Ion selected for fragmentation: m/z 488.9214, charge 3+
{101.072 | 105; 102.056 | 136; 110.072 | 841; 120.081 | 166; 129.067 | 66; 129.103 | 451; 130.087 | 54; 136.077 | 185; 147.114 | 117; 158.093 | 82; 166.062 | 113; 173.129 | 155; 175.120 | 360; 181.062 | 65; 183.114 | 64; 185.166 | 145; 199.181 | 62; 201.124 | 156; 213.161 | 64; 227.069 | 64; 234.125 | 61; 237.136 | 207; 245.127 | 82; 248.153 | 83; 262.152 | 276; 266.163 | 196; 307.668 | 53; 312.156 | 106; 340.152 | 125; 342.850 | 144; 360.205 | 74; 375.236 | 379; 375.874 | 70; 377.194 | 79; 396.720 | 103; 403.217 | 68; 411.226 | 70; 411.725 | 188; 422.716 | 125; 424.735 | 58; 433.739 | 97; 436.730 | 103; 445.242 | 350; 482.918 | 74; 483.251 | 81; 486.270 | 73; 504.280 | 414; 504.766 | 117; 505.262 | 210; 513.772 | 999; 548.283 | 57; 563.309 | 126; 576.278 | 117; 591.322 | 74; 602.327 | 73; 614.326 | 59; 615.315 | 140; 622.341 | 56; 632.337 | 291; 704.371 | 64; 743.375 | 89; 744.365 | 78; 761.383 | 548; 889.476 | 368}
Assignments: 175.120 [y1 +R]; 262.152 [y2 +S]; 375.236 [y3 +L]; 504.280 [y4 +E]; 632.337 [y5 +Q]; 761.383 [y6 +E]; 889.476 [y7 +K]; 445.242 [y7^2+]; 513.772 [y8^2+ +H]; 563.309 [y9^2+ +V]; 375.874 [y9^3+]; 227.069 [b2 +(-17.03)-QD]; 340.152 [b3 +L]; 576.278 [b5 +VH]; 704.371 [b6 +K]; 158.093 [y1-NH3]; 245.127 [y2-NH3]; 486.270 [y4-H2O]; 614.326 [y5-H2O]; 615.315 [y5-NH3]; 307.668 [y5-H2O^2+]; 743.375 [y6-H2O]; 436.730 [y7-NH3^2+]; 504.766 [y8-H2O^2+]; 505.262 [y8-NH3^2+]; 312.156 [a3]; 548.283 [a5]; 482.918 [precursor-H2O^3+]; 483.251 [precursor-NH3^3+]; 173.129 [internal LS-CO]; 183.114 [internal LS-H2O]; 185.166 [internal LV-CO]; 201.124 [internal LS]; 213.161 [internal LV]; 237.136 [internal VH]; 266.163 [internal HK]; 101.072 [imm Q]; 102.056 [imm E]; 110.072 [imm H]
Suggested sequence: (-17.03)-QDLVHKEQELSR 0.99
Modifications: cyclisation to pyroglutamate on the N-terminus | Calculated mass: 1463.7369 Da | Mass error: +3.8 ppm | Bonds covered: 10 of 11 | Measured neutral mass: 1463.742 Da | Residues whose order the peaks leave open: Q1-D2

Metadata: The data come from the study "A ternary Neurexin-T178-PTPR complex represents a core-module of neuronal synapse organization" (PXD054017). Species listed for the study: Mus musculus and Rattus norvegicus. The peptides come from proteins digested with trypsin. Which fragmentation method? HCD.